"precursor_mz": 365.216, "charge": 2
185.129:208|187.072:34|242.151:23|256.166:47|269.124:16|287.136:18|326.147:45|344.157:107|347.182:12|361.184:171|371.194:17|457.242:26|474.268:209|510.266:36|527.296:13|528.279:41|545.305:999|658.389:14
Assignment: AIALGER (very high)
Formula: C31H56N10O10; Monoisotopic mass: 728.4181 Da; Matched intensity: 95%; Organism: Saccharomyces cerevisiae; Measured neutral mass: 728.417 Da
Peak identities:
185.129:208 [b2]|187.072:34 [internal GE]|242.151:23 [internal ALG]|256.166:47 [b3]|269.124:16 [unknown]|287.136:18 [y2-17]|326.147:45 [unknown]|344.157:107 [y3-17]|347.182:12 [unknown]|361.184:171 [y3]|371.194:17 [internal ALGE]|457.242:26 [y4-17]|474.268:209 [y4]|510.266:36 [unknown]|527.296:13 [y5-18]|528.279:41 [y5-17]|545.305:999 [y5]|658.389:14 [y6]

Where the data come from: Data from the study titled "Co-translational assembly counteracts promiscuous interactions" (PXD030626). Sample from Saccharomyces cerevisiae. Sample conditions: material: affinity pull-down eluate. Cleavage enzyme: trypsin. The measurements were made on Orbitrap Fusion Lumos. Note that fragments of known charge are reported as if singly charged.